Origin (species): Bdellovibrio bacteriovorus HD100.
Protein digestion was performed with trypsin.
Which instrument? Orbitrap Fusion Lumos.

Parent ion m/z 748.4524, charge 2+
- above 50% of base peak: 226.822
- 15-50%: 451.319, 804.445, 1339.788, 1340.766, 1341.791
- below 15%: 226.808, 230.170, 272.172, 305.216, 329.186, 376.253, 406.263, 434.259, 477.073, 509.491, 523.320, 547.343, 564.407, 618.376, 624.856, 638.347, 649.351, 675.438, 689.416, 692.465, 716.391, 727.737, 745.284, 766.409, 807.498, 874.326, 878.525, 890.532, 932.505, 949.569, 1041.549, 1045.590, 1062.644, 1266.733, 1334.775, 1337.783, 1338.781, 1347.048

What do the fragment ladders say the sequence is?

Precursor at m/z 748.4524 and 2+, hence neutral mass 1494.890 Da.

Beginning at water plus a proton (19.018), read the y ions from the C-terminus:
y1 451.319: +432.301 = K(+304.21)
y2 564.407: +113.088 = L/I
y3 692.465: +128.058 = Q
y4 807.498: +115.033 = D
y5 878.525: +71.027 = A
y6 949.569: +71.044 = A
y7 1062.644: +113.075 = L/I
From the final y ion to the whole peptide (MH+): 433.25 = E with the terminal +304.21

In the b series, reading runs from the N-terminus and begins at a proton (1.007):
b1 434.259: +433.252 = E with the terminal +304.21
b2 547.343: +113.084 = L/I
b3 618.376: +71.033 = A
b4 689.416: +71.040 = A
b5 804.445: +115.029 = D
b6 932.505: +128.060 = Q
b7 1045.590: +113.085 = L/I
How far from the last b ion to MH+ minus water? 432.30 = K(+304.21)

Record: peptide (tmtpro)-ELAADQLK(tmtpro), matched; mass 1494.890 Da, calculated. These steps cannot tell L from I.

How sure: 95%
Marked peaks:
305.216	tag ion
406.263	a1
434.259	b1
451.319	y1
523.320	y7-NH3²⁺
547.343	b2
564.407	y2
618.376	b3
675.438	y3-NH3
689.416	b4
692.465	y3
804.445	b5
807.498	y4
878.525	y5
932.505	b6
949.569	y6
1045.590	b7
1062.644	y7